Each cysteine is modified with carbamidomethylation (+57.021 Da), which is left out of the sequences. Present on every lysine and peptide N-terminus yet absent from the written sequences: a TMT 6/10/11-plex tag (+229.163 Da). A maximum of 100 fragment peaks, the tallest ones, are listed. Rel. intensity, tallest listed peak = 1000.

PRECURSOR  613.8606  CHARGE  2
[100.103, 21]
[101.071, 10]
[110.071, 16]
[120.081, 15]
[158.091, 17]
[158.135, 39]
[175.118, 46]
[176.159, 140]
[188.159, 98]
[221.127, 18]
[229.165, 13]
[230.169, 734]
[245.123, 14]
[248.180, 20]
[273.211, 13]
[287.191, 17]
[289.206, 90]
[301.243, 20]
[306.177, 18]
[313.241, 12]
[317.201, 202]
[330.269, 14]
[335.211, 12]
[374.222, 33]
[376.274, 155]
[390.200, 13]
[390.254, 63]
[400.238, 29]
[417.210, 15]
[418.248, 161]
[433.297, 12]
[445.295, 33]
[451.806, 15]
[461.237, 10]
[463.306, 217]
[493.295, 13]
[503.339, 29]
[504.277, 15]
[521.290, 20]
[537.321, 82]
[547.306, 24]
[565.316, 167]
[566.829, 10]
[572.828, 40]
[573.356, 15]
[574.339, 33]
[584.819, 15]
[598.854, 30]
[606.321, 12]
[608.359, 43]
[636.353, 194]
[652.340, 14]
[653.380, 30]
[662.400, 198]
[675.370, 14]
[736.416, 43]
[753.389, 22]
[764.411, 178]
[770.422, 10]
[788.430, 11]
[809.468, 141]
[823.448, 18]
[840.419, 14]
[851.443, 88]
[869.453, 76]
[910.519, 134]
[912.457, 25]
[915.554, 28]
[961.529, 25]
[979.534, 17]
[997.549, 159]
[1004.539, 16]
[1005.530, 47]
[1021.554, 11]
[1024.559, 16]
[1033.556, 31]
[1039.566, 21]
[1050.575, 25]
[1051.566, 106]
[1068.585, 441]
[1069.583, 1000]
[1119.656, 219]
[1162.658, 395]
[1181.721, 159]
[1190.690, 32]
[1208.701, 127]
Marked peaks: 376.27 = y1, 463.31 = y2, 662.40 = y4, 809.47 = y5, 910.52 = y6, 317.20 = b1, 418.25 = b2, 565.32 = b3, 636.35 = b4, 764.41 = b5, 851.44 = b6, 445.30 = y2-H2O, 573.36 = y3-H2O, 574.34 = y3-NH3, 400.24 = b2-H2O, 547.31 = b3-H2O, 289.21 = a1, 390.25 = a2, 537.32 = a3, 608.36 = a4, 736.42 = a5, 823.45 = a6, 101.07 = imm Q, 120.08 = imm F, 230.17 = cleaved tag
ID: STFAQSK, probability 99%
Modifications: only the fixed ones
Molecular formula: C49[13C]8H93N11[15N]2O16
Calculated monoisotopic mass: 1225.7072 Da
Share of listed intensity explained: 44%
Bond coverage: 6 of 6
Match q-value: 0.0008
Organism: Nematostella vectensis
Precursor neutral mass: 1225.707 Da
Order not shown by the fragments: none

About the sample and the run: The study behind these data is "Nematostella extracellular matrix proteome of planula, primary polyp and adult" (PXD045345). The origin of the sample is Nematostella vectensis. Conditions of this sample: material: decellularized mesoglea (extracellular matrix). Digestion: trypsin. The experiment used Q Exactive as its mass spectrometer.